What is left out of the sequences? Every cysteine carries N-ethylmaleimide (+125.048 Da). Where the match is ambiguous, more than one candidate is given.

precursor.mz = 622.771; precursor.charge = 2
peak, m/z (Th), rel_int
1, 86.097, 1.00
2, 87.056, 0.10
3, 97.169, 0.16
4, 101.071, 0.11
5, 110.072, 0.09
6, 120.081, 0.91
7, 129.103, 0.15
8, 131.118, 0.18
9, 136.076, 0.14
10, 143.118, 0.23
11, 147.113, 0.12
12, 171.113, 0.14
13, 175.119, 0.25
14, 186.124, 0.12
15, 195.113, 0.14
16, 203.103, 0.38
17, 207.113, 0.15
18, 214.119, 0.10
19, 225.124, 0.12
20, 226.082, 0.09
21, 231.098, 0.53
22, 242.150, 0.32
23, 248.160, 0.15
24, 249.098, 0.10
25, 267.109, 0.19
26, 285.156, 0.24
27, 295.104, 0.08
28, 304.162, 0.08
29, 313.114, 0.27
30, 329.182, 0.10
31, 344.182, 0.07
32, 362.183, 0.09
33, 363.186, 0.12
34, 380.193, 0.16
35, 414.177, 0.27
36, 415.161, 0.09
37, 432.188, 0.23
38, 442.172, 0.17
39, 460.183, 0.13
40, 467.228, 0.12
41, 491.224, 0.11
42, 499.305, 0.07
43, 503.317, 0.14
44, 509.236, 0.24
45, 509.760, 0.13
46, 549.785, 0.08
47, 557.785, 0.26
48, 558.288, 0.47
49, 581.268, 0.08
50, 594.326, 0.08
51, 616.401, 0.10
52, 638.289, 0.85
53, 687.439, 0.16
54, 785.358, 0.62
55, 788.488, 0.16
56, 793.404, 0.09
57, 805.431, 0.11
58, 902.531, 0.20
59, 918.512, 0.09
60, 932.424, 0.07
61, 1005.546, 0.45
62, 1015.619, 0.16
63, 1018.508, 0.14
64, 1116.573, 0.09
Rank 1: [-17.0265]-QNSFFGNYER (99%)
Modifications: cyclisation to pyroglutamate on the N-terminus; Monoisotopic mass: 1243.5258 Da
Fragment matches: [(87.056, "immonium N"), (101.071, "immonium Q"), (120.081, "immonium F"), (136.076, "immonium Y"), (175.119, "y1"), (226.082, "b2"), (295.104, "b3-H2O"), (304.162, "y2"), (313.114, "b3"), (432.188, "a4"), (442.172, "b4-H2O"), (460.183, "b4"), (467.228, "y3"), (581.268, "y4"), (638.289, "y5"), (785.358, "y6"), (932.424, "y7")]

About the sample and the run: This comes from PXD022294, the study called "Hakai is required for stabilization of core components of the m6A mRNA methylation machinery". The biological source of the sample is Drosophila melanogaster. Recorded for this sample: strain: S2R+; material: cells; genotype: control knockdown (lacZ dsRNA). The enzyme used for digestion was trypsin. Acquired on Q Exactive Plus with HCD.